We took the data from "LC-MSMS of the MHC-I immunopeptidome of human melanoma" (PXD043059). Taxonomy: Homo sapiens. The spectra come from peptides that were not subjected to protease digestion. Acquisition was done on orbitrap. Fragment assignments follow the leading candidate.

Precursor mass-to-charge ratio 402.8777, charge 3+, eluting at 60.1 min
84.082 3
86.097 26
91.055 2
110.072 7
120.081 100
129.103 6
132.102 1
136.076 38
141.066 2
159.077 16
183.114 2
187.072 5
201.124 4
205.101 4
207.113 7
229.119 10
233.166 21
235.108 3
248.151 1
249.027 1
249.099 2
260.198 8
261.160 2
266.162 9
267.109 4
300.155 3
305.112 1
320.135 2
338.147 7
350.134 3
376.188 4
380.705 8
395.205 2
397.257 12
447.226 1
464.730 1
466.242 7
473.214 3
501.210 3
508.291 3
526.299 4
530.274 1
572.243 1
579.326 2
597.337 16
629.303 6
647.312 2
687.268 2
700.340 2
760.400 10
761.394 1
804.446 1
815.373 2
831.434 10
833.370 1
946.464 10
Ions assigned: 84.082 = immonium K-NH3; 86.097 = immonium L/I; 110.072 = immonium H; 120.081 = immonium F; 132.102 = y1; 136.076 = immonium Y; 159.077 = DA-CO internal; 187.072 = DA internal; 201.124 = LD-CO internal; 207.113 = AY-CO internal; 229.119 = LD internal; 233.166 = a2; 235.108 = AY internal; 249.099 = EH-H2O internal; 260.198 = y2; 261.160 = b2; 266.162 = HK internal; 267.109 = EH internal; 300.155 = LDA internal; 320.135 = AEH-H2O internal; 338.147 = AEH internal; 350.134 = DAY internal; 376.188 = b3; 380.705 = y6²⁺; 395.205 = EHK internal; 397.257 = y3; 447.226 = b4; 464.730 = y8-H2O²⁺; 466.242 = AEHK internal; 501.210 = YAEH internal; 508.291 = y4-H2O; 526.299 = y4; 530.274 = y9²⁺; 579.326 = y5-H2O; 597.337 = y5; 760.400 = y6; 831.434 = y7; 946.464 = y8
Best candidate: FLDAYAEHKL
Assignment confidence: secure, 99%
Next best: none found
Modifications: none
Chemical formula: C57H83N13O16
Calculated mass: 1205.6081 Da
Precursor mass error: +2.6 ppm
Bonds covered: 9 of 9
Source protein: Lysosomal acid glucosylceramidase (GBA1, P04062)
Position in protein: 255-264
Precursor neutral mass: 1205.611 Da